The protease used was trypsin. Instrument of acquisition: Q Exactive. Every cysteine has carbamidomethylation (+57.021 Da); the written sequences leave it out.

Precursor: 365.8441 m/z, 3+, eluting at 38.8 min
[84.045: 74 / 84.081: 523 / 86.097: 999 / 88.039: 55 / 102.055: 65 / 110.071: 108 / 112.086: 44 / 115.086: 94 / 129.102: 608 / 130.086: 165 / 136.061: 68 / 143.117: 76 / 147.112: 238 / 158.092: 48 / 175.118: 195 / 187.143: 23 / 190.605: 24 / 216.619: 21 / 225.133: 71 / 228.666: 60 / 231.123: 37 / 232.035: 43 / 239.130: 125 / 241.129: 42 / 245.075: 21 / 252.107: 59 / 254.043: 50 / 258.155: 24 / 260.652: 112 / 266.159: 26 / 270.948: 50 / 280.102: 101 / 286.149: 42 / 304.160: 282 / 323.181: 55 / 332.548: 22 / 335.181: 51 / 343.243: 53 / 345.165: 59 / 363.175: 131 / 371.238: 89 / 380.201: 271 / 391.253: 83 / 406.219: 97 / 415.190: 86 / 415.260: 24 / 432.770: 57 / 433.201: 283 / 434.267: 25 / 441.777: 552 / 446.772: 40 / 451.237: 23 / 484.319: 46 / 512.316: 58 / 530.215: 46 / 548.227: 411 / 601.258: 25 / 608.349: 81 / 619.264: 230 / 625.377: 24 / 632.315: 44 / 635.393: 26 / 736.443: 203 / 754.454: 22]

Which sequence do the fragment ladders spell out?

Precursor (3+) at m/z 365.8441: neutral mass 1094.510 Da.

y-ion ladder, read starting at the C-terminus, from H2O plus a proton (19.018):
y1 175.118: +156.100 = R
y2 304.160: +129.042 = E
y3 433.201: +129.041 = E
y4 548.227: +115.026 = D
y5 619.264: +71.037 = A
MH+ minus the last y ion: 476.25 = a gap of unknown composition

From a start of one proton (1.007), the b ions read from the N-terminal end:
b2 266.159: +265.152 = a gap that could be H + K
b3 323.181: +57.022 = G
b4 380.201: +57.020 = G

The complement of y 619.264 lies 97.06 from b 380.201: P

Result: {265.152}GGPADEER, incomplete where a mass is shown.

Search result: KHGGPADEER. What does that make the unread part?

- KH: calculated 265.154, observed 265.152
Total: 1094.510 Da calculated, 1094.510 Da from the precursor.

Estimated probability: 99%
Peak annotations: 84.05 = Imm-E-18, 84.08 = Imm-K-17, 88.04 = Imm-D, 102.06 = Imm-E, 110.07 = Imm-H, 112.09 = Imm-R-17, 158.09 = y1-17, 175.12 = y1, 190.61 = b4^2+, 239.13 = b5^2+, 252.11 = internal-HGG, 266.16 = b2, 286.15 = y2-18, 304.16 = y2, 323.18 = b3, 363.18 = b4-17, 380.20 = b4, 415.19 = y3-18, 433.20 = y3, 530.22 = y4-18, 548.23 = y4, 601.26 = y5-18, 619.26 = y5